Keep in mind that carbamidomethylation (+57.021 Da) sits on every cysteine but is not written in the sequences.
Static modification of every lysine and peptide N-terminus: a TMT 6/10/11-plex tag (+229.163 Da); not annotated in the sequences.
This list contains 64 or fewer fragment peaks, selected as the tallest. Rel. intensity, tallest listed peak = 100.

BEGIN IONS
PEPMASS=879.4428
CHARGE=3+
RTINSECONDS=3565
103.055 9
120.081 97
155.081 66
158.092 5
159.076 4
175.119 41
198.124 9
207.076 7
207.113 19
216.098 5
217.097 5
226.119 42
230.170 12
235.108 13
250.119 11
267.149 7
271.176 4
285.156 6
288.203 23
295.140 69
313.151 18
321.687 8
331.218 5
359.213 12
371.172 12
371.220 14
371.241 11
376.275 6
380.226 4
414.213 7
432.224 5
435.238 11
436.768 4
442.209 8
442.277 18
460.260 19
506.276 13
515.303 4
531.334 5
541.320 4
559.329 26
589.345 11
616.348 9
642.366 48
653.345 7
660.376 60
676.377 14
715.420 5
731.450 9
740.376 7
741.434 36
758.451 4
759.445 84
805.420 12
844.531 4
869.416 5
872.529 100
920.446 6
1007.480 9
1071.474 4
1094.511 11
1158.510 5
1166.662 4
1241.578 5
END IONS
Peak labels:
- y1, 175.119
- y2, 288.203
- y3, 435.238
- y4, 506.276
- y5, 653.345
- y6, 740.376
- y7, 869.416
- y9, 1071.474
- y10, 1158.510
- b1, 359.213
- b2, 460.260
- b3, 559.329
- b4, 660.376
- b5, 759.445
- b6, 872.529
- y1-17, 158.092
- y2-17, 271.176
- y3-64, 371.241
- y4-64, 442.277
- y5-64, 589.345
- y6-64, 676.377
- y7-64, 805.420
- y8-64, 920.446
- y9-64, 1007.480
- y10-64, 1094.511
- y11-64, 1241.578
- b3-18, 541.320
- b4-18, 642.366
- b5-18, 741.434
- b10-18, 1166.662
- a1, 331.218
- a3, 531.334
- a5, 731.450
- a6, 844.531
- int(PG), 155.081
- int(AS), 159.076
- int(SF-28), 207.113
- int(GAS), 216.098
- int(SF-18), 217.097
- int(PGA), 226.119
- int(SF), 235.108
- int(PGAS), 313.151
- F immonium, 120.081
- tag ion, 230.170
Rank 1: ETVTVLPGASFFSSDESFAM(ox)IR (99%)
Mods: oxidation on M20; Elemental formula: C115[13C]4H183N26[15N]O38S; Calculated monoisotopic mass: 2635.3043 Da; Precursor error: +0.9 ppm; Matched intensity: 82%; Cleavages seen: 15 of 21; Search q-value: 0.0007; Organism: Mus musculus; Neutral mass: 2635.307 Da

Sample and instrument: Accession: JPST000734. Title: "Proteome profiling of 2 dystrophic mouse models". The biological material was derived from Mus musculus. Recorded for this sample: strain: C57BL/6 background; material: tibialis anterior muscle; health: mixed: healthy and Duchenne muscular dystrophy models; time: 16 weeks of age; multiplexed genotypes: wild type, mdx, mdx52 (3 mice each); fraction: IEF fraction 21. Protease for the digest: trypsin. Fragment spectra were generated by HCD and measured on Q Exactive.